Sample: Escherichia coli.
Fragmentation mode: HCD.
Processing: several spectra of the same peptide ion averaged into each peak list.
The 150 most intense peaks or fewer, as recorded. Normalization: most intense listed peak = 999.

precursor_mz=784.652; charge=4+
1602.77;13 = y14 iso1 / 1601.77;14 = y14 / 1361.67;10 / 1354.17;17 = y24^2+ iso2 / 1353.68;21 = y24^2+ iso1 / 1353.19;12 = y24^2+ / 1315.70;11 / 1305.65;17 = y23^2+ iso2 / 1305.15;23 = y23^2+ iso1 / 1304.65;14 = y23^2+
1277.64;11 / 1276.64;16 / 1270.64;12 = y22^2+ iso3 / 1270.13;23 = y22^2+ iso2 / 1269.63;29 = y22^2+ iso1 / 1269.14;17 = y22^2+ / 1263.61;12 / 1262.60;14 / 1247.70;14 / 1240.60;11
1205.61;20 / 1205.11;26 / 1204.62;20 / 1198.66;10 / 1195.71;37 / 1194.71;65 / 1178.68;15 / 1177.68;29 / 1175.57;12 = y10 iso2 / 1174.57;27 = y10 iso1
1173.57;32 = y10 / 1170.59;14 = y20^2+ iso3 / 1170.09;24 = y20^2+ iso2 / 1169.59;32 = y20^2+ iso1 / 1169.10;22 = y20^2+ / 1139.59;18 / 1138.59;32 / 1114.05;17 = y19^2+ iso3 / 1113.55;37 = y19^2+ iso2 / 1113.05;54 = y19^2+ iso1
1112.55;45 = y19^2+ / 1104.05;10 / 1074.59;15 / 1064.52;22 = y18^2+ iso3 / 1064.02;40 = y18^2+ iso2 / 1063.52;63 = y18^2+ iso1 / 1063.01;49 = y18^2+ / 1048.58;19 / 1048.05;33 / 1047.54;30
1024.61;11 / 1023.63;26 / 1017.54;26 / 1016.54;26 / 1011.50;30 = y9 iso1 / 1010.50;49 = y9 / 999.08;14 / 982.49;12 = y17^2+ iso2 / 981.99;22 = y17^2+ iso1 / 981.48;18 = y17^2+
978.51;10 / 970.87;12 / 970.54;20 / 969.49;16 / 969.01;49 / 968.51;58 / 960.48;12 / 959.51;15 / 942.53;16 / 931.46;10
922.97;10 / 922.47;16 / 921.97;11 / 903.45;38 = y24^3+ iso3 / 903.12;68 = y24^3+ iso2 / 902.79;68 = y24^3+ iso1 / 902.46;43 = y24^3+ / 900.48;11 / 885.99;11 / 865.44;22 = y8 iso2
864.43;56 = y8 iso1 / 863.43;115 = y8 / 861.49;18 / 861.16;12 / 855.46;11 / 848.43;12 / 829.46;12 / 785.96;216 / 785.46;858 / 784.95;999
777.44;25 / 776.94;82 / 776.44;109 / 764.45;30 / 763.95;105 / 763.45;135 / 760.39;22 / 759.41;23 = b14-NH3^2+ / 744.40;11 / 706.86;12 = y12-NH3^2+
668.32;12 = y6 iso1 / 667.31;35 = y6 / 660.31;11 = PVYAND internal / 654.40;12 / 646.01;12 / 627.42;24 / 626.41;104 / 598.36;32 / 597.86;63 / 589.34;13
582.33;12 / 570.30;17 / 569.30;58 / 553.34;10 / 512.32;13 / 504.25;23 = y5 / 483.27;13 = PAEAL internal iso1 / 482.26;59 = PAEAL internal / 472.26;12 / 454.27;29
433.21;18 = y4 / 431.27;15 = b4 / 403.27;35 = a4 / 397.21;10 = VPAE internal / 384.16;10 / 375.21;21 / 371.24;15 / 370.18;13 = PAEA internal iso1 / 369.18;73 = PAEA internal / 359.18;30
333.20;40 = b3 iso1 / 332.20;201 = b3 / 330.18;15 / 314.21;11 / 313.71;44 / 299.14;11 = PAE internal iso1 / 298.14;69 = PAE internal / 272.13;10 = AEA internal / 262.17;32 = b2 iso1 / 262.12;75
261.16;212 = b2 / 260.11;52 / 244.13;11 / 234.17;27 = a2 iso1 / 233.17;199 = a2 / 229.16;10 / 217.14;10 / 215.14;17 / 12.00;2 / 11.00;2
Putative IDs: {"FLAVPAEALVYTMKGDQKYFPVYANDGK": "almost certain, 99%"}
Chemical formula: C147H219N33O41S
Share of listed intensity explained: 36%
Cleavages seen: 16 of 27
Protein: Glycine--tRNA ligase beta subunit (glyS, P00961)
Residues: 269-296
Protein's organism: Escherichia coli